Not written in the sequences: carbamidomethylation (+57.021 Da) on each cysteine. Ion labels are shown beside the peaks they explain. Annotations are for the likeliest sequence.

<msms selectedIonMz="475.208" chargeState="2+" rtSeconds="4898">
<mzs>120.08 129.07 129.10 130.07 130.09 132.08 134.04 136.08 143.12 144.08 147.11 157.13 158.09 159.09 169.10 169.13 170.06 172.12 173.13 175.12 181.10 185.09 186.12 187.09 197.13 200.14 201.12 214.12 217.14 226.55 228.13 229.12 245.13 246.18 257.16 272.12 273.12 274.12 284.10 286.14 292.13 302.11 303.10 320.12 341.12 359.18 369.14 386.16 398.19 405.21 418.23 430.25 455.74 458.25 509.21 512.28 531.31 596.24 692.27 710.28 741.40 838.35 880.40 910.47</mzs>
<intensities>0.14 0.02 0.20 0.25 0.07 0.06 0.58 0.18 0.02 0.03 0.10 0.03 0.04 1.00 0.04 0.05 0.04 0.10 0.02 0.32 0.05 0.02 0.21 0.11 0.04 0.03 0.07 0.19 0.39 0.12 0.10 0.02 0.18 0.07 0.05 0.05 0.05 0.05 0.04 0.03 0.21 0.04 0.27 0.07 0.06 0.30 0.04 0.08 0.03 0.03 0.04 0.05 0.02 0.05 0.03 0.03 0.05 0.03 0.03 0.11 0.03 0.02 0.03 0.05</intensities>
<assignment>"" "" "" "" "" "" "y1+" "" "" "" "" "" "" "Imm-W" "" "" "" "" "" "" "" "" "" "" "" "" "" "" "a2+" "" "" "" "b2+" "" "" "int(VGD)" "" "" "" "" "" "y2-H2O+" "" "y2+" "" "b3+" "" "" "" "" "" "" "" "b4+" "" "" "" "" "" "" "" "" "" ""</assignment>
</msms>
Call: MLNVGDWD 0.95
Formula: C41H60N10O14S
Backbone bonds with an ion: 5 of 7
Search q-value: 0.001
Source protein: ABC-type dipeptide transport system, periplasmic component (Ferpe_1837, H9UEE5)
Residues: 447-454
Observed mass: 948.401 Da
Residues whose order the peaks leave open: M1-L2, G5-D6

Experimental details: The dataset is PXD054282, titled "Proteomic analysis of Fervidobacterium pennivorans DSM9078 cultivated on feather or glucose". The sample under study is from Fervidobacterium pennivorans DSM 9078. Sample conditions: strain: DSM 9078; genome: CP003260. Protease used: trypsin. Measurements were performed with Orbitrap Exploris 480 as the instrument.